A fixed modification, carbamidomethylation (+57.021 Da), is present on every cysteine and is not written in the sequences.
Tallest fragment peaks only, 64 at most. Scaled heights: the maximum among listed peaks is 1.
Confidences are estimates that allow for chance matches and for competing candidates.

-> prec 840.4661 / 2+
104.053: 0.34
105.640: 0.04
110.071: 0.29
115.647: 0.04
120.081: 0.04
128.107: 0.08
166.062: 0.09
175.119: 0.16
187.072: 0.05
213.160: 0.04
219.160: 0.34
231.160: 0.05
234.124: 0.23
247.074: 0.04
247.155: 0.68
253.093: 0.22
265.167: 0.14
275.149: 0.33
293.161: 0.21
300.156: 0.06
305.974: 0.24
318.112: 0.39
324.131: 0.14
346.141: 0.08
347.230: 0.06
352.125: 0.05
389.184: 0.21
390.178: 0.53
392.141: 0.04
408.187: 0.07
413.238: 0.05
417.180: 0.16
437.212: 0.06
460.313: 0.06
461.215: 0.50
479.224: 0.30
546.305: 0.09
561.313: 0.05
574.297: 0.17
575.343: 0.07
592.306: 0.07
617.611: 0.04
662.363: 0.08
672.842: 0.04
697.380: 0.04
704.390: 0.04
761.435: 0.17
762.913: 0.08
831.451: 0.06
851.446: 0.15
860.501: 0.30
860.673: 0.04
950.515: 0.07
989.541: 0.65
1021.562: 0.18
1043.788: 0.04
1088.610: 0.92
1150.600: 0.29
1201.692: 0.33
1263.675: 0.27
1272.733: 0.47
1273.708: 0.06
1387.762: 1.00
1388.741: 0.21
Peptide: [Acetyl]-LHDAIVEVVTCLLR [80%] / another sequence or form [20%]
Measured neutral mass: 1678.918 Da
Matched peaks:
y1 175.119
y4 561.313
y5 662.363
y6 761.435
y7 860.501
y8 989.541
y9 1088.610
y10 1201.692
y11 1272.733
y12 1387.762
y13 2+ 762.913
b2 293.161
b3 408.187
b4 479.224
b5 592.306
b2-H2O 275.149
b3-H2O 390.178
b4-H2O 461.215
b5-H2O 574.297
a1 128.107
a2 265.167
parent-H2O 2+ 831.451
int(DA) 187.072
int(IV) 213.160
int(HD) 253.093
int(DAI) 300.156
int(HDA) 324.131
int(AIVE) 413.238
int(HDAI) 437.212
imm H 110.071

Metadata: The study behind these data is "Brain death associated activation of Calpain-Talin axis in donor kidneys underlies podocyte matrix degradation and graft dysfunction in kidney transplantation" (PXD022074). Sampled organism(s): Homo sapiens. Experimental condition: run type: fraction series; material: kidney cortex biopsy, pooled; fraction: gel slice 09. Digested with trypsin. Instrument of acquisition: Q Exactive HF.